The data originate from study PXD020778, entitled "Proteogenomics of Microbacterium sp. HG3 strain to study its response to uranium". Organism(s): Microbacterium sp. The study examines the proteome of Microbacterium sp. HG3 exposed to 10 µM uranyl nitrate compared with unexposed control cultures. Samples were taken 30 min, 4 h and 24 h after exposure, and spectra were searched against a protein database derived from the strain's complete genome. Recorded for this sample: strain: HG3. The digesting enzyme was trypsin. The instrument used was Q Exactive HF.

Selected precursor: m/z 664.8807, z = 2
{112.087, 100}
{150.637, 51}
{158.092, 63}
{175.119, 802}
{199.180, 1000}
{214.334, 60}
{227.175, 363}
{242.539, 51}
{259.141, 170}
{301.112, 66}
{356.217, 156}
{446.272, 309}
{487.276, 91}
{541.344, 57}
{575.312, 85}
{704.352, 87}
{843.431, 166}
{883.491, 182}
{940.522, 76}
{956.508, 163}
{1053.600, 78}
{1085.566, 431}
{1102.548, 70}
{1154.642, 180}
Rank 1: LIELREEGLTR (confidence 99%)
Mods: none
Theoretical neutral mass: 1327.7460 Da
Precursor error: +0.7 ppm
Cleavages seen: 8 of 10
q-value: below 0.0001
Ions assigned: 175.119: y1, 446.272: y4, 575.312: y5, 704.352: y6, 487.276: y8++, 227.175: b2, 356.217: b3, 883.491: b7, 940.522: b8, 1053.600: b9, 1154.642: b10, 158.092: y1-NH3, 259.141: y2-NH3, 843.431: y7-NH3, 956.508: y8-NH3, 1085.566: y9-NH3, 199.180: a2, 112.087: imm(R-NH3)